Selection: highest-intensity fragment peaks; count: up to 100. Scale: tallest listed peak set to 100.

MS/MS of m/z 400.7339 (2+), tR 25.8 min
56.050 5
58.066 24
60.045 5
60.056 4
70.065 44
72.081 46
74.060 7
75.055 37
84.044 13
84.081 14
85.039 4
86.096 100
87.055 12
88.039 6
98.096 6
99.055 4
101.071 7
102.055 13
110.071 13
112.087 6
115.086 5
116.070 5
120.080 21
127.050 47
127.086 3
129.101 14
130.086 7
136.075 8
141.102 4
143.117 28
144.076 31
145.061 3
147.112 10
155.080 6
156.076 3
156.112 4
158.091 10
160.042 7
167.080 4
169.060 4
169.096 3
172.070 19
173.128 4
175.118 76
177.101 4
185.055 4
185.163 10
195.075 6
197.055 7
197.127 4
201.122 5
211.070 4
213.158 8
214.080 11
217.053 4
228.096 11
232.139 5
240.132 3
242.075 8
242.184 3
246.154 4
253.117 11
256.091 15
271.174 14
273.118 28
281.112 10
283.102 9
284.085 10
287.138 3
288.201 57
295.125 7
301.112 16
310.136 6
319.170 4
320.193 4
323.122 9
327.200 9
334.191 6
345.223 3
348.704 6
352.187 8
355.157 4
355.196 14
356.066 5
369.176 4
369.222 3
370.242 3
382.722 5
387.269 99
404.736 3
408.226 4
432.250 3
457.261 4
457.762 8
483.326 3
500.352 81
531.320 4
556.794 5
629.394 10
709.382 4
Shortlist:
1. GNEIVLR	95%
Mods: none; Monoisotopic mass: 799.4552 Da; Bonds covered: 5 of 6; Protein's organism: Homo sapiens; Measured neutral mass: 799.453 Da; Residues whose order the peaks leave open: G1-N2
Assigned peaks: [(72.081, "Imm-V"), (84.044, "Imm-E-H2O"), (86.096, "Imm-L/I"), (87.055, "Imm-N"), (102.055, "Imm-E"), (112.087, "Imm-R-NH3"), (144.076, "a2"), (158.091, "y1-NH3"), (172.070, "b2"), (175.118, "y1"), (185.163, "internal IV-CO"), (213.158, "internal IV"), (271.174, "y2-NH3"), (273.118, "a3"), (283.102, "b3-H2O"), (284.085, "b3-NH3"), (288.201, "y2"), (301.112, "b3"), (370.242, "y3-NH3"), (387.269, "y3"), (483.326, "y4-NH3"), (500.352, "y4"), (629.394, "y5")]

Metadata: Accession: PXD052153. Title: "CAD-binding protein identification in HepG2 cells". The sample originates from Homo sapiens. Anti-FLAG M2 agarose pull-down of FLAG-CAD from HepG2 cells, washed in ammonium bicarbonate, on-bead DTT/IAA reduction-alkylation and trypsin digestion, C18 cleanup; LC-MS/MS on Q Exactive. Experimental condition: strain: HepG2; material: cell lysate; genotype: stable expression of FLAG-tagged CAD; treatment: pull-down with bait FLAG-CAD; extract: anti-FLAG M2 affinity purification, on-bead tryptic digest. The proteins had been digested by trypsin. Acquired on Q Exactive with HCD.